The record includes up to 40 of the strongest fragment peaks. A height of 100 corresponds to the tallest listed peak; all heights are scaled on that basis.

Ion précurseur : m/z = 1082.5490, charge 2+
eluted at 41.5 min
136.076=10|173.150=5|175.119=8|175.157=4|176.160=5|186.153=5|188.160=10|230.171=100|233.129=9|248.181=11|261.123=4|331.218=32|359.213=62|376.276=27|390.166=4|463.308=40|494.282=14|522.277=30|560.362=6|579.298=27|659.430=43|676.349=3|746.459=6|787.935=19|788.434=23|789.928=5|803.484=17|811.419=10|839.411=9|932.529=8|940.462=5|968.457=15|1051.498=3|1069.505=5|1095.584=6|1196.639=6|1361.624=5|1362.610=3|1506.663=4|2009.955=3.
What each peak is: 376.276 -> y1; 463.308 -> y2; 659.430 -> y4; 746.459 -> y5; 803.484 -> y6; 932.529 -> y7; 1095.584 -> y8; 1196.639 -> y9; 359.213 -> b1; 522.277 -> b2; 579.298 -> b3; 676.349 -> b4; 839.411 -> b5; 968.457 -> b6; 1069.505 -> b7; 1361.624 -> b9; 1051.498 -> b7-18; 331.218 -> a1; 494.282 -> a2; 811.419 -> a5; 940.462 -> a6; 233.129 -> int(PY-28); 261.123 -> int(PY); 390.166 -> int(PYE); 136.076 -> imm Y; 230.171 -> whole tag
Sequence: (+229.16)-EYGPYETYEGSPVSK(+229.16) (prob. 99%)
Calculated mass: 2163.0778 Da
Mass error: +2.6 ppm
Cleavages seen: 13 of 14
Source protein: Ribonucleoside-diphosphate reductase large subunit (Rrm1, P07742)
Species: Mus musculus
Precursor neutral mass: 2163.083 Da
Order not fixed by the main ion series: P12-V13

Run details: Species: Mus musculus. Experimental condition: strain: C57BL/6 background; material: tibialis anterior muscle; health: mixed: healthy and Duchenne muscular dystrophy models; multiplexed genotypes: wild type, mdx, mdx52 (3 mice each); fraction: IEF fraction 33. The peptides come from proteins digested with trypsin. Instrument used: Q Exactive. Fragmentation used: HCD.